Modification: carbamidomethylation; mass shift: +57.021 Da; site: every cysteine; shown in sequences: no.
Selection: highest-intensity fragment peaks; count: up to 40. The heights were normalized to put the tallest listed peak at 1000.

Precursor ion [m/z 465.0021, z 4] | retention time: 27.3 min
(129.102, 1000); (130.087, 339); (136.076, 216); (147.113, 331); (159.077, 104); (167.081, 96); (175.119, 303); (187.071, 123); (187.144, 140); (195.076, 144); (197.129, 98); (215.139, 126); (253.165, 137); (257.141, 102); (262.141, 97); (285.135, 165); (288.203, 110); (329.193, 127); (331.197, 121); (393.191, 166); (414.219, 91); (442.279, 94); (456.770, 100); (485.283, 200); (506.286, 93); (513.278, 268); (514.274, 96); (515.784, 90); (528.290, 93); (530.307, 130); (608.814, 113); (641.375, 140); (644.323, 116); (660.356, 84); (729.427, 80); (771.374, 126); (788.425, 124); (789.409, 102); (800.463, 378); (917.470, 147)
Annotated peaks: y1-H2O at 129.10, y1-NH3 at 130.09, y1 at 147.11, b2-NH3 at 253.17, b4 2+ at 257.14, y2 at 262.14, b7 2+ at 414.22, a4 at 485.28, b4 at 513.28, y8 2+ at 515.78, internal RNEK at 528.29, y10 2+ at 608.81, b5 at 641.38, y6 at 788.43, y7 at 917.47
Possible sequences: {"IRNEKGEIEQERIDK": "80%", "IRNEKGEIEQERLDK": "20%"}
I/L variants: identical fragment masses.
Measured neutral mass: 1855.979 Da

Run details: The sample was prepared from Homo sapiens. Protein digestion was performed with trypsin. The fragments were produced by HCD.